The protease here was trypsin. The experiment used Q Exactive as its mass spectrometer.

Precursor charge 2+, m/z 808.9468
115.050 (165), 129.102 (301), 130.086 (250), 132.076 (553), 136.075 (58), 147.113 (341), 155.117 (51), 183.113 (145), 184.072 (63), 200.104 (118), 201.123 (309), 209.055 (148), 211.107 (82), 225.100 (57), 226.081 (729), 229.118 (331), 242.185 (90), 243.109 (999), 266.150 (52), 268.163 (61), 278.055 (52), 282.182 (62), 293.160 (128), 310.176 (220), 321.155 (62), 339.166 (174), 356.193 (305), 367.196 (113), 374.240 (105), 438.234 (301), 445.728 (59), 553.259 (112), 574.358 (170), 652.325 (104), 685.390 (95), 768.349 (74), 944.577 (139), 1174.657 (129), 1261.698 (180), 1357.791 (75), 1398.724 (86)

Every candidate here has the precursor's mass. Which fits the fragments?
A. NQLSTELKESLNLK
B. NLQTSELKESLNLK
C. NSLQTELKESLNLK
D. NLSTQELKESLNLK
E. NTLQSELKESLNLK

NQLSTELKESLNLK, option A. Matches among the b and y ions: 8 for A, 6 for B, 5 for C, 4 for D and 4 for E.

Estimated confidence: confident
Peak annotations:
y1-H2O 129.102
y1-NH3 130.086
y1 147.113
int. LS-H2O 183.113
int. LS 201.123
b2-H2O 225.100
b2-NH3 226.081
y2-H2O 242.185
b2 243.109
b3-NH3 339.166
b3 356.193
y3 374.240
y5 574.358
y6-H2O 685.390
y8 944.577
y10 1174.657
y11 1261.698